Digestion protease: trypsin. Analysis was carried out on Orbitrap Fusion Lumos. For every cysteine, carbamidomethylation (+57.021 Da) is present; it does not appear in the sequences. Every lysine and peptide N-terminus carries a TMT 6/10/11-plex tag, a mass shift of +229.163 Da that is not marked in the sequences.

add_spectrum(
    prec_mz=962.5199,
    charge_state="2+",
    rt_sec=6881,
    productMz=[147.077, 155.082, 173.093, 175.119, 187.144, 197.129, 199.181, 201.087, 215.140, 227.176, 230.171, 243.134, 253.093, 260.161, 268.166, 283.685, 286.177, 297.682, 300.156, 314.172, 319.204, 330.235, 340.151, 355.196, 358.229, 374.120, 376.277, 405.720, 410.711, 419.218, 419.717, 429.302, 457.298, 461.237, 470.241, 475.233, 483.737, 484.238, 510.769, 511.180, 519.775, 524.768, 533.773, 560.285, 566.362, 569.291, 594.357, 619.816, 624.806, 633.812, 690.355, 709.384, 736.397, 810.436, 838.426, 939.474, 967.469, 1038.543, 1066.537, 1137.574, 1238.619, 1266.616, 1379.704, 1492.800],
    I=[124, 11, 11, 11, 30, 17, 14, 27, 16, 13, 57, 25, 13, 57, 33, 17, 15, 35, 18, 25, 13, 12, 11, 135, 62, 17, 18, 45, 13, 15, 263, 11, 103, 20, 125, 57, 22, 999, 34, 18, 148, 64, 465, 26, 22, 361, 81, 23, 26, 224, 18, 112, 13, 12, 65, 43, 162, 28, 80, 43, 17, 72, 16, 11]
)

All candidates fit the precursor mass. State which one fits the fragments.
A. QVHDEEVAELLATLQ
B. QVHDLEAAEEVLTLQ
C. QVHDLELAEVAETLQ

A; QVHDEEVAELLATLQ. b and y ions matched: 16 for A, 6 for B and 6 for C.

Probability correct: 99%
Fragment ions: y1 147.077; int. AT-H2O 155.082; int. AT 173.093; int. TL-CO 187.144; int. TL-H2O 197.129; int. LL-CO 199.181; int. AE 201.087; int. TL 215.140; int. LL 227.176; cleaved tag 230.171; y2-NH3 243.134; int. HD 253.093; y2 260.161; int. LAT-H2O 268.166; int. LAT 286.177; int. EVA 300.156; int. AEL 314.172; a1 330.235; b1 358.229; int. DEE 374.120; a2 429.302; b2 457.298; int. HDEE 511.180; b7-H2O(2+) 524.768; b7(2+) 533.773; b8-H2O(2+) 560.285; a3 566.362; b8(2+) 569.291; b3 594.357; b9-H2O(2+) 624.806; b9(2+) 633.812; b10(2+) 690.355; b4 709.384; a5 810.436; b5 838.426; a6 939.474; b6 967.469; a7 1038.543; b7 1066.537; b8 1137.574; a9 1238.619; b9 1266.616; b10 1379.704